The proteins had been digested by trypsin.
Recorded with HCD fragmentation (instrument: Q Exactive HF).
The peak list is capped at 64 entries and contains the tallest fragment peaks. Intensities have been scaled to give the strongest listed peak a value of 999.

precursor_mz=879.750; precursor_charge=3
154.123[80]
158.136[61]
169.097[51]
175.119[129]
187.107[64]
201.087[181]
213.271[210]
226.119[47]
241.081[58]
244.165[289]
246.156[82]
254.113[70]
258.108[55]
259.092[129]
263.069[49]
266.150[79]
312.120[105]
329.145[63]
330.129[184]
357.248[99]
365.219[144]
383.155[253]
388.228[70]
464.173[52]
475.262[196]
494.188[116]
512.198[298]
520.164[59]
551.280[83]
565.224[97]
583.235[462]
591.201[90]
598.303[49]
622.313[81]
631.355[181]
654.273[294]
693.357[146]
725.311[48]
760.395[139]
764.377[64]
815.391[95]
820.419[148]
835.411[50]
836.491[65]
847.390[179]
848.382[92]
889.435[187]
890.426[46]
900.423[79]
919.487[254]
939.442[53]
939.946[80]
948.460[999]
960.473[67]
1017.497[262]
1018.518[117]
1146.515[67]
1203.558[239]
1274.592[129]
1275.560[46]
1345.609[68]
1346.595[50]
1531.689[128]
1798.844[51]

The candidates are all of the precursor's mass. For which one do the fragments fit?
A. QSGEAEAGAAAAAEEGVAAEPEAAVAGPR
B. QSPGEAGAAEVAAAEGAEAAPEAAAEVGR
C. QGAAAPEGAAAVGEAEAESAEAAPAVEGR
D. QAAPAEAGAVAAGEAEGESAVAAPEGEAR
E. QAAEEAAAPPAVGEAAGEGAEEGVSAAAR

(E)

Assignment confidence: 99%
Peak assignments: 175.12 -> y1; 246.16 -> y2; 388.23 -> y4; 475.26 -> y5; 631.36 -> y7; 760.40 -> y8; 889.44 -> y9; 960.47 -> y10; 1017.50 -> y11; 1203.56 -> y13; 1274.59 -> y14; 1531.69 -> y17; 1798.84 -> y20; 948.46 -> y21^2; 939.44 -> y21-H2O^2; 939.95 -> y21-NH3^2; 254.11 -> b3-NH3; 383.16 -> b4-NH3; 512.20 -> b5-NH3; 583.24 -> b6-NH3; 654.27 -> b7-NH3; 725.31 -> b8-NH3; 169.10 -> int AP; 187.11 -> int VS; 201.09 -> int AE; 241.08 -> int EE-H2O; 258.11 -> int GEA; 259.09 -> int EE; 266.15 -> int APP; 312.12 -> int AEE-H2O; 329.15 -> int GEAA; 330.13 -> int AEE; 365.22 -> int PPAV; 551.28 -> int PPAVGE